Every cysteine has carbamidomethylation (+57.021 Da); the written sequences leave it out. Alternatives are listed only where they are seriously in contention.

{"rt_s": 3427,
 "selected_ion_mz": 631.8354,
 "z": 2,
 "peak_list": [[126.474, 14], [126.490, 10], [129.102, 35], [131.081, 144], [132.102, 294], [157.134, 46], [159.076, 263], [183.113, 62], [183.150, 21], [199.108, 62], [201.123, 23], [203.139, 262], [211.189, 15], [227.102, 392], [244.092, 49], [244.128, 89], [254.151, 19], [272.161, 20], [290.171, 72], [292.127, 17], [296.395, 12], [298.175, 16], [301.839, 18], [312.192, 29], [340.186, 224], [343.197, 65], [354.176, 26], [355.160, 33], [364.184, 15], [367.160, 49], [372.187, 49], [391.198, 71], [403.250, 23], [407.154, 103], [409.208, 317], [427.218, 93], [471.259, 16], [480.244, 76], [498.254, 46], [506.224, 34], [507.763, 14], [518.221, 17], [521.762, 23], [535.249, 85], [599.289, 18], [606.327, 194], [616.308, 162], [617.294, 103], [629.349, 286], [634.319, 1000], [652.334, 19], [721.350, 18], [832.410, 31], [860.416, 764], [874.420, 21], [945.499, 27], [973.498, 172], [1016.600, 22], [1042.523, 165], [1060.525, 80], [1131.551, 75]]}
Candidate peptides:
1. KDQYVPEISAL | secure, 99%
Modifications: none | Formula: C57H91N13O19 | Mass error: +0.7 ppm | Intensity explained: 85% | Backbone bonds with an ion: 8 of 10 | Neutral mass: 1261.656 Da | Termini: one end was not made by the enzyme | Residues the ladder does not order: K1-D2, P6-E7
Assignments:
SA-CO internal	131.08
y1	132.10
SA internal	159.08
IS-H2O internal	183.11
IS internal	201.12
y2	203.14
b2-NH3	227.10
DQ internal	244.09
b2	244.13
y3-H2O	272.16
y3	290.17
QY internal	292.13
PEI internal	340.19
b3-H2O	354.18
b3-NH3	355.16
b3	372.19
QYV internal	391.20
y4	403.25
DQY internal	407.15
PEIS internal	427.22
PEISA internal	498.25
DQYV internal	506.22
b4-NH3	518.22
b9-H2O(2+)	521.76
b4	535.25
a5	606.33
b5-H2O	616.31
b5-NH3	617.29
y6	629.35
b5	634.32
b7	860.42
a8	945.50
b8	973.50
b9-H2O	1042.52
b9	1060.53
b10	1131.55

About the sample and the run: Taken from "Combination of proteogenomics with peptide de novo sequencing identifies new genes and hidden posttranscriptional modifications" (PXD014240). The biological material was derived from Sordaria macrospora. Conditions of this sample: strain: R19027 (wild type); genotype: wild type; genome: PRJNA391581; material: mycelium; time: 7 days; medium: BMM liquid medium; method: trypsin digestion, pH 8. Protease: trypsin.